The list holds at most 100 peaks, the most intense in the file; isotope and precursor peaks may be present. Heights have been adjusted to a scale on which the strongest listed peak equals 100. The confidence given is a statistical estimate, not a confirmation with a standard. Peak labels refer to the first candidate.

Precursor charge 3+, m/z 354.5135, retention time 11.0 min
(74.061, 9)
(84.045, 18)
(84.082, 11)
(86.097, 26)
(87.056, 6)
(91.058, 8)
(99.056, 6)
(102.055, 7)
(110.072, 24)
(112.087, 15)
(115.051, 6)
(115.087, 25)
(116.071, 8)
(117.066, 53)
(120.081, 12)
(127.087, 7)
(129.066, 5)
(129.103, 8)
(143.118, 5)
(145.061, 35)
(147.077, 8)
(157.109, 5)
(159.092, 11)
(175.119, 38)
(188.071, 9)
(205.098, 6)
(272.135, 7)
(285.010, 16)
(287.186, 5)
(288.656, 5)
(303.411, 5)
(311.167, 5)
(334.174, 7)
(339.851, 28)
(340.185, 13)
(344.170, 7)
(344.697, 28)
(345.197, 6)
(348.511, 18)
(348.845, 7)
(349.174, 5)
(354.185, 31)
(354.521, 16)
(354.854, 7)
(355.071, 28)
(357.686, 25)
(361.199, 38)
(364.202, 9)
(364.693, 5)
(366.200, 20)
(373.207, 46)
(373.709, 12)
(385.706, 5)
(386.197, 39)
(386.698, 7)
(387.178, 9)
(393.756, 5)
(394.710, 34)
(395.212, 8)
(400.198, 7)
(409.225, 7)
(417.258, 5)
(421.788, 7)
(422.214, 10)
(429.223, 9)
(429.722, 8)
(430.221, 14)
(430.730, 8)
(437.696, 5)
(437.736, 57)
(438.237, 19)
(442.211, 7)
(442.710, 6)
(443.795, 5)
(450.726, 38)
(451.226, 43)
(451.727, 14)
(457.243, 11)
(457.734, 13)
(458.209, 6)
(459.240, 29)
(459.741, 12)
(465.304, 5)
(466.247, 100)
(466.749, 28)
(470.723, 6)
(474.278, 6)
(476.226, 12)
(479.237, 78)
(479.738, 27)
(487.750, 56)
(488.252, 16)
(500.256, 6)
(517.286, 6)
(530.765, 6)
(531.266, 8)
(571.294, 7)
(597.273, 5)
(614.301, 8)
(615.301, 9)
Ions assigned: [(175.119, "y1"), (459.240, "y8(2+)"), (487.750, "y9(2+)"), (145.061, "b2"), (157.109, "y1-18"), (457.243, "y4-17"), (450.726, "y8-17(2+)"), (479.237, "y9-17(2+)"), (117.066, "a2"), (348.511, "p-18(3+)"), (531.266, "p(2+)"), (74.061, "Imm-T"), (84.045, "Imm-E-18"), (87.056, "Imm-N"), (102.055, "Imm-E"), (112.087, "Imm-R-17"), (348.845, "p-18(3+) isotope"), (451.226, "y8-17(2+) isotope"), (451.727, "y8-17(2+) 2nd isotope"), (459.741, "y8(2+) isotope"), (479.738, "y9-17(2+) isotope"), (488.252, "y9(2+) isotope")]
First choice: SGETVNAVER
Confidence: likely, 80%

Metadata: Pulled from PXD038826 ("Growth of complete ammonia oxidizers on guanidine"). The sample analysed here came from Candidatus Nitrospira inopinata. Cells lysed in urea/thiourea, reduced with DTT, alkylated with iodoacetamide, trypsin digested, desalted on C18 ZipTips; nanoLC-MS on Q Exactive HF, Orbitrap MS 350-1550 m/z at 120,000 resolution. Proteolysis was carried out with trypsin. Fragmentation by HCD; spectra measured on Q Exactive HF.